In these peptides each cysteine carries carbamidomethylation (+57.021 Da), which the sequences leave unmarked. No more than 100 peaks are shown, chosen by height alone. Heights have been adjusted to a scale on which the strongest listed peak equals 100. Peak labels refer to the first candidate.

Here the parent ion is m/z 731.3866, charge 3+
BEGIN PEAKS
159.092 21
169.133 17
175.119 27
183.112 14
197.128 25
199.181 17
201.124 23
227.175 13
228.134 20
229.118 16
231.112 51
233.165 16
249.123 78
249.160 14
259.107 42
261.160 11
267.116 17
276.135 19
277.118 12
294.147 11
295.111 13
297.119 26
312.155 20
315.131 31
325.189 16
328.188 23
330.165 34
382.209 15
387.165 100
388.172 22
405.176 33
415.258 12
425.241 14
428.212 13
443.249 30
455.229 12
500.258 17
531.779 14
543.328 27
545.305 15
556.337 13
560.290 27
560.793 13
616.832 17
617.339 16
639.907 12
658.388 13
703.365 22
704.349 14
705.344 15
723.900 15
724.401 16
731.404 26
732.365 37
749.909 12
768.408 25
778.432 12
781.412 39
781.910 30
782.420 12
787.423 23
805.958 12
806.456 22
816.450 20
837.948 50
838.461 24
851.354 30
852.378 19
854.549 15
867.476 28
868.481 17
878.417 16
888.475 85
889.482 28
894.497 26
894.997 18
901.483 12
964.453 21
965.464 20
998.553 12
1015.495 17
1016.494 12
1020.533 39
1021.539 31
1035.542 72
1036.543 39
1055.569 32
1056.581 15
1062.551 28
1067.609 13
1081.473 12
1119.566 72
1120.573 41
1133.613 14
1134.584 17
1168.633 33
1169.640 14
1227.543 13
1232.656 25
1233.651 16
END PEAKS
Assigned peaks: 294.147: y2+ +M(+15.99)K, 1062.551: y9+, 531.779: y9++, 1119.566: y10+ +G, 560.290: y10++, 1232.656: y11+ +I, 616.832: y11++, 723.900: y13++ +TL, 781.412: y14++ +D, 837.948: y15++ +I, 894.497: y16++ +I, 277.118: b2+ +EF, 405.176: b3+ +Q, 778.432: b14++, 276.135: y2-H2O+, 998.553: y9-CH4SO+, 805.958: y15-CH4SO++, 259.107: b2-H2O+, 387.165: b3-H2O+, 1055.569: b9-H2O+, 249.123: a2+, 312.155: int IDT-H2O, 330.165: int IDT, 443.249: int IIDT, 388.172: b3-H2O+ isotope, 560.793: y10++ isotope, 617.339: y11++ isotope, 724.401: y13++ isotope, 781.910: y14++ isotope, 806.456: y15-CH4SO++ isotope, 894.997: y16++ isotope, 1056.581: b9-H2O+ isotope, 1120.573: y10+ isotope, 1233.651: y11+ isotope
Call: EFQIIDTLIGPSLKDEVM(+15.99)K
Est. probability: 0.99
PTMs: oxidation on M18
Calculated monoisotopic mass: 2191.1446 Da
Error: -3.0 ppm
Share of listed intensity explained: 40%
Bond coverage: 10 of 18
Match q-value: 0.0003
Observed mass: 2191.138 Da

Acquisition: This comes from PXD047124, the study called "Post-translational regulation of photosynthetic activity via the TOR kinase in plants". Organism of origin: Nicotiana benthamiana. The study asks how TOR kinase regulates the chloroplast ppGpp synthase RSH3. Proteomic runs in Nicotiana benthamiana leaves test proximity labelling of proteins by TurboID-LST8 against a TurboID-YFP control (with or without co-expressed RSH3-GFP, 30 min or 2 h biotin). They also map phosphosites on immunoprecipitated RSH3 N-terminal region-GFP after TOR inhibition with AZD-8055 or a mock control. Recorded for this sample: material: leaf; treatment: biotin labelling; time: 30 min; extract: streptavidin enrichment of biotinylated proteins. The proteins underwent trypsin digestion. Instrument and fragmentation method: Q Exactive, HCD.